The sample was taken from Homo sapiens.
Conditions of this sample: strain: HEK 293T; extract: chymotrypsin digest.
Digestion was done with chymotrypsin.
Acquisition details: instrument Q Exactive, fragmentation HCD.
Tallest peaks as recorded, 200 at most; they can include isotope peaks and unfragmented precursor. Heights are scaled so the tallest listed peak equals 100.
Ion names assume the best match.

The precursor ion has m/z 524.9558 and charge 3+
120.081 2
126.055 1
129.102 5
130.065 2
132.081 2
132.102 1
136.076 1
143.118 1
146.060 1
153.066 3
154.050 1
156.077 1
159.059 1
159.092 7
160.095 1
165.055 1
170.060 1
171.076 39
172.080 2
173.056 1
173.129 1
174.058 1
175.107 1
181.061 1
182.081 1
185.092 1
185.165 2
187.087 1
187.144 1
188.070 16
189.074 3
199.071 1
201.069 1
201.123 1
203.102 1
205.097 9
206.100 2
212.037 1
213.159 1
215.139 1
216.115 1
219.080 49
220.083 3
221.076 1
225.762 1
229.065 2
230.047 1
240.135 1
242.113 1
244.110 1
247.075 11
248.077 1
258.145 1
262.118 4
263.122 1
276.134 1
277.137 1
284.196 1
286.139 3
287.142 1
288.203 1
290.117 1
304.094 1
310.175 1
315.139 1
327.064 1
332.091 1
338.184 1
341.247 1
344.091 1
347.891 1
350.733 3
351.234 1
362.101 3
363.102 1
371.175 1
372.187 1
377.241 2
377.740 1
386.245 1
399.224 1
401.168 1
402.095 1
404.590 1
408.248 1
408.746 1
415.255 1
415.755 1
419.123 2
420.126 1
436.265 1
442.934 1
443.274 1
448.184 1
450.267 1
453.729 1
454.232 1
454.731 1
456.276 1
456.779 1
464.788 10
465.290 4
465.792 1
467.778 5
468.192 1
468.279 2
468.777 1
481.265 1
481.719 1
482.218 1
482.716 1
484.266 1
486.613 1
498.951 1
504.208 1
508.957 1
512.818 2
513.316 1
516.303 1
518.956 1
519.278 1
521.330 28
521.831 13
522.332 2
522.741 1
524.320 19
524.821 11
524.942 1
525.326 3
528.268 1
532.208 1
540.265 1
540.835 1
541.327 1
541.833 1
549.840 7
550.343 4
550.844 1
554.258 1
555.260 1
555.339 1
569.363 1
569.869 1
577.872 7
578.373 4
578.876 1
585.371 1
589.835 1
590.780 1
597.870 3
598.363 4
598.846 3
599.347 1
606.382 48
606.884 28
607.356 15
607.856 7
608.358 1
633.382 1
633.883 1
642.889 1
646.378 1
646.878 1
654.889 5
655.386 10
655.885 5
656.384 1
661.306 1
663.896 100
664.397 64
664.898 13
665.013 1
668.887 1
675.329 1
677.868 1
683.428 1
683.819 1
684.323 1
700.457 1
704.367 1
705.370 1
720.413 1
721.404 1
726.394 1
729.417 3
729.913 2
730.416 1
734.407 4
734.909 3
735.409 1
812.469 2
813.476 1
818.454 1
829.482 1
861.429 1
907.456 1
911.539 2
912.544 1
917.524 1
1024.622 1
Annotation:
y1: 132.102
y2: 288.203
y5: 700.457
y5²⁺: 350.733
y6²⁺: 415.255
y7²⁺: 464.788
y8²⁺: 521.330
y9²⁺: 577.872
y10²⁺: 606.382
y10³⁺: 404.590
y11²⁺: 663.896
y11³⁺: 442.934
y12²⁺: 729.417
y12³⁺: 486.613
b2: 247.075
b3: 362.101
b4: 419.123
b5: 532.208
y4-NH3: 555.339
y5-NH3: 683.428
y6-NH3: 812.469
y7-NH3: 911.539
y7-NH3²⁺: 456.276
y8-NH3: 1024.622
y8-NH3²⁺: 512.818
y9-NH3²⁺: 569.363
y10-NH3²⁺: 597.870
y11-H2O²⁺: 654.889
y11-NH3²⁺: 655.386
y12-H2O²⁺: 720.413
b2-H2O: 229.065
b3-H2O: 344.091
a2: 219.080
a5: 504.208
p-H2O³⁺: 518.956
p-NH3³⁺: 519.278
int DG: 173.056
int IV-CO: 185.165
int IV: 213.159
int EK-H2O: 240.135
int EK: 258.145
int GII: 284.196
int DGI: 286.139
int MDG: 304.094
int DGII: 399.224
a2+i: 220.083
b2+i: 248.077
int DGI+i: 287.142
y5²⁺+i: 351.234
b3+i: 363.102
y6²⁺+i: 415.755
b4+i: 420.126
y7-NH3²⁺+i: 456.779
y7²⁺+i: 465.290
y7²⁺+2i: 465.792
y8-NH3²⁺+i: 513.316
y8²⁺+i: 521.831
y8²⁺+2i: 522.332
y9-NH3²⁺+i: 569.869
y9²⁺+i: 578.373
y9²⁺+2i: 578.876
y10²⁺+i: 606.884
y11-NH3²⁺+i: 655.885
y11-NH3²⁺+2i: 656.384
y11²⁺+i: 664.397
y11²⁺+2i: 664.898
y12²⁺+i: 729.913
y12²⁺+2i: 730.416
y6-NH3+i: 813.476
y7-NH3+i: 912.544
Putative peptide: DMDGIIVEKQRRL
Confidence: high, 99%
Mods: none; Formula: C66H117N21O21S; Calculated mass: 1571.8454 Da; Explained intensity: 65%; Bonds covered: 10 of 12; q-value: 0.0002; From protein: Eukaryotic translation initiation factor 3 subunit A (EIF3A, Q14152); Residues: 343-355; Protein's organism: Homo sapiens; Measured neutral mass: 1571.846 Da; Order taken from the database: K9-R11